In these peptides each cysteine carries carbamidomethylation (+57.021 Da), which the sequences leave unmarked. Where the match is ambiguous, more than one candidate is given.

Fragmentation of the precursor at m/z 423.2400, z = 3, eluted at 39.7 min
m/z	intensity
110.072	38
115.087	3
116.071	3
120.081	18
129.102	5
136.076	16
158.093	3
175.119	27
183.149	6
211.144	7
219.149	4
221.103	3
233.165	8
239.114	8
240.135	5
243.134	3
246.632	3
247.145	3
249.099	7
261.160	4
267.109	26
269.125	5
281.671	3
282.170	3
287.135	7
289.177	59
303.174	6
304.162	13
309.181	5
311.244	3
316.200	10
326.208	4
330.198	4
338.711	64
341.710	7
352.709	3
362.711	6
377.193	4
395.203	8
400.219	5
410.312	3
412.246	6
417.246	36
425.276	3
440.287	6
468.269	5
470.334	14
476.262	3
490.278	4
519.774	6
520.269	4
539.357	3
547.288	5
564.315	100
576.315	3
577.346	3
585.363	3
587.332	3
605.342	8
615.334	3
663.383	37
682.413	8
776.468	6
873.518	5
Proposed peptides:
#1 HEKPLVFLER (confidence 90%)
Theoretical neutral mass: 1266.7085 Da
Explained intensity: 59%
Bonds covered: 8 of 9
Observed mass: 1266.698 Da
Residues whose order the peaks leave open: H1-E2
Interpreted peaks:
175.119 → y1
304.162 → y2
417.246 → y3
564.315 → y4
663.383 → y5
776.468 → y6
873.518 → y7
267.109 → b2
395.203 → b3
246.632 → b4^2+
605.342 → b5
303.174 → b5^2+
352.709 → b6^2+
158.093 → y1-17
287.135 → y2-17
400.219 → y3-17
547.288 → y4-17
249.099 → b2-18
377.193 → b3-18
587.332 → b5-18
239.114 → a2
577.346 → a5
183.149 → int. PL-28
211.144 → int. PL
219.149 → int. VF-28
233.165 → int. FL-28
243.134 → int. LE
247.145 → int. VF
261.160 → int. FL
110.072 → immonium H
120.081 → immonium F

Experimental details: This sample is of Homo sapiens origin. Ion dissociation was performed by HCD.